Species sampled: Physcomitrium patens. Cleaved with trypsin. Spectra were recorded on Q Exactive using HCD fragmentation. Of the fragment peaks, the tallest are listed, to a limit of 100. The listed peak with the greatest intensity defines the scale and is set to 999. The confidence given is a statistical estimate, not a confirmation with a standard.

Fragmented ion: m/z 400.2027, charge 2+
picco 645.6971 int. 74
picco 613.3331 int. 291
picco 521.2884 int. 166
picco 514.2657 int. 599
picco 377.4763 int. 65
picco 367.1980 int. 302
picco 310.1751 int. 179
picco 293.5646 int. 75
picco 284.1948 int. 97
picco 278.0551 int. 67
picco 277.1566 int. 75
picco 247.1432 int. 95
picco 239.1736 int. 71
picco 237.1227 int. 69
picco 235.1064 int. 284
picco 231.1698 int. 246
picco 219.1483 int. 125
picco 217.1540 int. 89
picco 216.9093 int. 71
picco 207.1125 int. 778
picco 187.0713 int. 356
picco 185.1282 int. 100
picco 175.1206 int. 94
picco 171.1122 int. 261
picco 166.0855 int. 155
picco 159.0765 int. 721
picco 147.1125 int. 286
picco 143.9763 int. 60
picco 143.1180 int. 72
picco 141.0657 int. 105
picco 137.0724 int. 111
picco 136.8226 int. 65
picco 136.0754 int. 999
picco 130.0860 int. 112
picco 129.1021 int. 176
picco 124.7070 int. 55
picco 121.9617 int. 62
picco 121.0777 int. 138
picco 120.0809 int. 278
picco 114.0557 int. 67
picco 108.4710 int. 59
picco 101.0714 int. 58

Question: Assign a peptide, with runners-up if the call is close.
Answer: DAVFGYK [99%]

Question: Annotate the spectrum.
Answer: 120.0809 [imm F], 129.1021 [y1-H2O], 130.0860 [y1-NH3], 136.0754 [imm Y], 143.1180 [internal AV-CO], 147.1125 [y1], 159.0765 [a2], 171.1122 [internal AV], 187.0713 [b2], 219.1483 [internal VF-CO], 247.1432 [internal VF], 310.1751 [y2], 367.1980 [y3], 514.2657 [y4], 613.3331 [y5]